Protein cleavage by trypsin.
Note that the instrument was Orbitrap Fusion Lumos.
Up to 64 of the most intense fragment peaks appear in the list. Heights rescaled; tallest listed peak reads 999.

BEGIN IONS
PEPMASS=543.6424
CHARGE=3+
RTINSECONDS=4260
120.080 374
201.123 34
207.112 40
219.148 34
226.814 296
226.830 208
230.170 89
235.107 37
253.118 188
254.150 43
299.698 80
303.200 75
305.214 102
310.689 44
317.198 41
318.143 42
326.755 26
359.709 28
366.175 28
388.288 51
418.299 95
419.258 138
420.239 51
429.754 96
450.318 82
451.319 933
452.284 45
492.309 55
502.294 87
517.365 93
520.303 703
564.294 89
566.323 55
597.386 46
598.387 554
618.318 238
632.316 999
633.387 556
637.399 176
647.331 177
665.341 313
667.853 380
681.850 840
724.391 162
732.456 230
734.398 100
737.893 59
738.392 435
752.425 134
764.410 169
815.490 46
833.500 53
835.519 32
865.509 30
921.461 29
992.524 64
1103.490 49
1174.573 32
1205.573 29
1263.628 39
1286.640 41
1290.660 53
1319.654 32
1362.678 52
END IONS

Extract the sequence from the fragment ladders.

The precursor, m/z 543.6424 with charge state 3+, has neutral mass 1627.905 Da.

Beginning at water plus a proton (19.018), read the y ions from the C-terminus:
y1 451.319: +432.301 = K(+304.21)
y2 637.399: +186.080 = W
y3 752.425: +115.026 = D
y4 865.509: +113.084 = L/I
From the final y ion to the whole peptide (MH+): 763.40 = a gap that this step does not resolve

From a start of one proton (1.007), the b ions read from the N-terminal end:
b1 420.239: +419.232 = D with the terminal +304.21
b3 564.294: +144.055 = a gap, perhaps G + S
b4 665.341: +101.047 = T
b5 764.410: +99.069 = V
b7 992.524: +228.114 = a gap, perhaps D + L/I, or E + V
Taking water and the last b ion from MH+ leaves 618.38 = a gap, perhaps K(+304.21) + W

Putting the steps together: (tmtpro)-D{144.055}TVLDWK(tmtpro). This is not a full sequence. Mass does not tell L from I, so L stands for either.

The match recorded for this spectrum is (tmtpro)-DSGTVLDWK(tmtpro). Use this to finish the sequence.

The gap of 144.055 is SG, calculated 144.053.
Calculated mass 1627.907 Da; observed 1627.905 Da.

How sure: confident
Ions assigned: 305.214: intact tag; 310.689: y(2)-NH3(2+); 420.239: b(1); 451.319: y(1); 564.294: b(3); 637.399: y(2); 647.331: b(4)-H2O; 665.341: b(4); 752.425: y(3); 764.410: b(5); 865.509: y(4); 992.524: b(7)